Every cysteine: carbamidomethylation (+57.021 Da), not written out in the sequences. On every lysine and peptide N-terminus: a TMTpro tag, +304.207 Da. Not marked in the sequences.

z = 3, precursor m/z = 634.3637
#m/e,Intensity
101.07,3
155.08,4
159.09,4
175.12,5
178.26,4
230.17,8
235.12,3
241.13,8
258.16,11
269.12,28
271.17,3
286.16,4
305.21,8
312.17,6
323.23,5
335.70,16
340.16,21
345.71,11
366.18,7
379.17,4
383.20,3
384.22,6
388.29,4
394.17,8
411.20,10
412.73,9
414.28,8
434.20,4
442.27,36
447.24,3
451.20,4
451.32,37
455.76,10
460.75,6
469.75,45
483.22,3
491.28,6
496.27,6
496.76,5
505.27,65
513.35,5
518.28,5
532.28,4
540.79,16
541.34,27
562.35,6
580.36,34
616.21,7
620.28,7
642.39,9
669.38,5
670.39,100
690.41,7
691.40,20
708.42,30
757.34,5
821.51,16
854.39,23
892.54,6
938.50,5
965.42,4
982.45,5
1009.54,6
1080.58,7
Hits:
1. HVEPGNAAIQEK | 0.99
Modifications: only the fixed ones; Formula: C71[13C]14H139N19[15N]4O25; Calculated mass: 1900.0664 Da; Precursor mass error: +1.5 ppm; Protein: Hydroxyacylglutathione hydrolase, mitochondrial (Hagh, Q99KB8); Position in protein: 234-245; Organism: Mus musculus; Precursor neutral mass: 1900.069 Da; Order not shown by the fragments: none
Fragment ions: 451.32: y1, 580.36: y2, 708.42: y3, 821.51: y4, 892.54: y5, 442.27: b1, 541.34: b2, 271.17: b2^2, 670.39: b3, 335.70: b3^2, 384.22: b4^2, 412.73: b5^2, 938.50: b6, 469.75: b6^2, 1009.54: b7, 505.27: b7^2, 1080.58: b8, 540.79: b8^2, 562.35: y2-H2O, 690.41: y3-H2O, 691.40: y3-NH3, 345.71: y3-H2O^2, 460.75: b6-H2O^2, 496.27: b7-H2O^2, 496.76: b7-NH3^2, 532.28: b8-NH3^2, 414.28: a1, 513.35: a2, 642.39: a3, 155.08: internal-PG, 269.12: internal-PGN, 340.16: internal-PGNA, 411.20: internal-PGNAA, 101.07: imm(Q), 305.21: intact tag

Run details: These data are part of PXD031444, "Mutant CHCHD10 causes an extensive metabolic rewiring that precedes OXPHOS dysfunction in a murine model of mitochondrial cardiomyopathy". The sample analysed here came from Mus musculus. Conditions of this sample: material: heart. Protease for the digest: trypsin. The mass spectrometer used was Orbitrap Fusion Lumos, with HCD as the fragmentation method.